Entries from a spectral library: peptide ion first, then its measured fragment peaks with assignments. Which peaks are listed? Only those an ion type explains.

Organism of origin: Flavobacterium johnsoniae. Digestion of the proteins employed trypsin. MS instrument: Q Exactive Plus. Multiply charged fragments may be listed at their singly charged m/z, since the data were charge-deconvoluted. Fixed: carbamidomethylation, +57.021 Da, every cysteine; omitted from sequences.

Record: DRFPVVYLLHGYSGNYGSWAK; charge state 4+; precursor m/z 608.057
(195.087 8) = internal-HG
(200.139 7) = y2-H2O
(201.123 4) = y2-NH3
(218.150 20) = y2
(249.160 5) = internal-YL-CO
(251.150 6) = internal-LH
(255.108 8) = b2-NH3
(263.139 8) = internal-VY
(272.134 14) = b2
(277.154 6) = internal-YL
(308.169 5) = b5++
(313.129 9) = internal-GSW-H2O
(331.140 7) = internal-GSW
(356.179 4) = y6++
(364.234 5) = internal-LLH
(391.208 7) = a3
(404.229 9) = y3
(419.203 85) = b3
(491.260 23) = y4
(516.256 16) = b4
(527.300 4) = internal-YLLH
(530.271 5) = y5-H2O
(548.283 96) = y5
(587.330 38) = a5
(615.325 100) = b5
(663.791 6) = y12++
(686.396 14) = a6
(711.342 33) = y6
(711.835 5) = y13-NH3++
(714.391 41) = b6
(774.409 5) = b13++
(776.875 3) = y14++
(793.901 11) = b14-H2O++
(849.900 7) = y15-NH3++
(851.431 3) = b15-NH3++
(858.413 10) = y15++
(865.379 3) = y8-NH3
(877.454 25) = b7
(952.414 4) = y9-NH3
(990.537 18) = b8
(1075.624 8) = a9
(1103.626 47) = b9
(1172.498 25) = y11-NH3
(1189.523 14) = y11
(1240.683 18) = b10
(1297.705 45) = b11
(1309.563 24) = y12-NH3
(1432.774 13) = a12
(1460.760 23) = b12
(1529.790 10) = b13-H2O
(1604.828 30) = b14
(1718.860 66) = b15
Reliability: 99%

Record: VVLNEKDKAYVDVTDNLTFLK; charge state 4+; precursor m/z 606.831
(171.149 87) = a2
(183.112 12) = internal-VT-H2O
(185.165 13) = internal-VL-CO
(187.107 8) = internal-VD-CO
(187.144 9) = internal-LT-CO
(199.144 55) = b2
(201.123 22) = internal-VT
(213.160 10) = internal-VL
(215.103 4) = internal-VD
(215.139 4) = internal-LT
(221.128 5) = internal-TF-CO
(228.134 12) = internal-LN
(230.077 15) = internal-DN
(235.108 9) = internal-AY
(242.187 11) = y2-H2O
(249.123 13) = internal-TF
(260.197 25) = y2
(343.158 4) = internal-DNL
(407.267 27) = y3
(508.313 73) = y4
(621.391 16) = y5
(678.860 5) = b12-H2O++
(735.441 41) = y6
(833.442 24) = y7-NH3
(845.439 11) = b15++
(850.471 49) = y7
(902.461 9) = b16++
(934.481 10) = y8-NH3
(951.513 28) = y8
(1374.726 100) = b12
Reliability: 99%

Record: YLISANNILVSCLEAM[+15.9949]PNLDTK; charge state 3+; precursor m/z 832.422
(199.180 7) = internal-LI-CO
(215.138 9) = internal-LE-CO
(227.175 4) = internal-LI
(243.135 6) = internal-LE
(248.071 4) = internal-SC
(248.160 13) = y2
(249.159 30) = a2
(277.155 25) = b2
(363.188 8) = y3
(390.241 4) = b3
(440.213 12) = internal-PNLD
(476.270 7) = y4
(687.368 100) = y6
(759.369 12) = b7-NH3
(776.392 13) = b7
(834.401 9) = y7
(872.459 9) = b8-NH3
(889.483 18) = b8
(905.435 36) = y8
(985.543 6) = b9-NH3
(1002.544 13) = b9
(1016.485 5) = y9-H2O
(1034.490 26) = y9
(1394.637 6) = y12
Reliability: 99%